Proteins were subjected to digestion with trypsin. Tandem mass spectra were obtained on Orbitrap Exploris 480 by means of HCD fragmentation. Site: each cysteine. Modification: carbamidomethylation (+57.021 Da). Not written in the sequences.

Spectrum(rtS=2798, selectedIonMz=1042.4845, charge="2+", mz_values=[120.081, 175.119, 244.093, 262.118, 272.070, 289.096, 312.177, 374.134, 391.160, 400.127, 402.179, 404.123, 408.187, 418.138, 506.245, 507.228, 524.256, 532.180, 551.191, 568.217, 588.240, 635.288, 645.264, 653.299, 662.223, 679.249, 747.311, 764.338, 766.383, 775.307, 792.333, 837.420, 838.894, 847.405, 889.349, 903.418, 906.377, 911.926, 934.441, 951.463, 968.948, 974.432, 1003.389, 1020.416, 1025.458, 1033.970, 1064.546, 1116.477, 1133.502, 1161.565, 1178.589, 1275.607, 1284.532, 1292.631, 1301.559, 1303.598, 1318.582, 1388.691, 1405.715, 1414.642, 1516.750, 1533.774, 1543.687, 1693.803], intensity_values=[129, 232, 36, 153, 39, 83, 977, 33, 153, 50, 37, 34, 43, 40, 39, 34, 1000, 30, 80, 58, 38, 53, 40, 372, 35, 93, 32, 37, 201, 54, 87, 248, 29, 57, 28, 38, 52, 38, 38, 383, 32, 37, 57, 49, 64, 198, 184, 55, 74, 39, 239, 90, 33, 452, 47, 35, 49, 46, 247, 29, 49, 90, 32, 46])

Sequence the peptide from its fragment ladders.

From precursor m/z 1042.4845 and charge 2+, the neutral mass comes to 2082.954 Da.

y series, read from the C-terminus, starting from water plus a proton (19.018):
y1 175.119: +156.101 = R
y2 312.177: +137.058 = H
y4 524.256: +212.079 = a gap that could be D + P
y5 653.299: +129.043 = E
y6 766.383: +113.084 = L/I
y7 837.420: +71.037 = A
y8 951.463: +114.043 = N
y9 1064.546: +113.083 = L/I
y10 1178.589: +114.043 = N
y11 1292.631: +114.042 = N
y12 1405.715: +113.084 = L/I
y13 1533.774: +128.059 = Q
y14 1693.803: +160.029 = C(+57.02)
What is left from the last y ion to MH+: 390.16 = an unresolved gap

With a proton (1.007) as the starting point, the b ladder from the N-terminus reads:
b2 262.118: +261.111 = a gap that could be F + N
b3 391.160: +129.042 = E
b4 551.191: +160.031 = C(+57.02)
b5 679.249: +128.058 = Q
b6 792.333: +113.084 = L/I
b7 906.377: +114.044 = N
b8 1020.416: +114.039 = N
b9 1133.502: +113.086 = L/I
b11 1318.582: +185.080 = a gap that could be A + N, or G + Q

So far the sequence reads [261.111]ECQLNNLNALE[212.079]HR, with masses in place of the unread parts. L stands for leucine or isoleucine, which have the same mass.

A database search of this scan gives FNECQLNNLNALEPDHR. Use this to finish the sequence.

261.111: FN, 261.111 by calculation
212.079: PD, 212.080 by calculation
The whole peptide comes to 2082.954 Da, against 2082.954 measured.

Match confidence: 0.99
Fragment annotation:
| m/z | ion |
|---|---|
| 120.081 | F immonium |
| 175.119 | y1 |
| 244.093 | int(NE) |
| 262.118 | b2 |
| 289.096 | int(CQ) |
| 312.177 | y2 |
| 374.134 | b3-NH3 |
| 391.160 | b3 |
| 400.127 | int(ECQ-H2O) |
| 402.179 | int(CQL) |
| 404.123 | int(NEC) |
| 418.138 | int(ECQ) |
| 506.245 | y4-H2O |
| 507.228 | y4-NH3 |
| 524.256 | y4 |
| 532.180 | int(NECQ) |
| 551.191 | b4 |
| 635.288 | y5-H2O |
| 653.299 | y5 |
| 662.223 | b5-NH3 |
| 679.249 | b5 |
| 764.338 | a6 |
| 766.383 | y6 |
| 775.307 | b6-NH3 |
| 792.333 | b6 |
| 837.420 | y7 |
| 838.894 | y14-NH3^2+ |
| 847.405 | y14^2+ |
| 889.349 | b7-NH3 |
| 903.418 | y15-NH3^2+ |
| 906.377 | b7 |
| 911.926 | y15^2+ |
| 934.441 | y8-NH3 |
| 951.463 | y8 |
| 968.948 | y16^2+ |
| 1003.389 | b8-NH3 |
| 1020.416 | b8 |
| 1033.970 | precursor-NH3^2+ |
| 1064.546 | y9 |
| 1116.477 | b9-NH3 |
| 1133.502 | b9 |
| 1161.565 | y10-NH3 |
| 1178.589 | y10 |
| 1275.607 | y11-NH3 |
| 1292.631 | y11 |
| 1301.559 | b11-NH3 |
| 1318.582 | b11 |
| 1388.691 | y12-NH3 |
| 1405.715 | y12 |
| 1414.642 | b12-NH3 |
| 1516.750 | y13-NH3 |
| 1533.774 | y13 |
| 1543.687 | b13-NH3 |
| 1693.803 | y14 |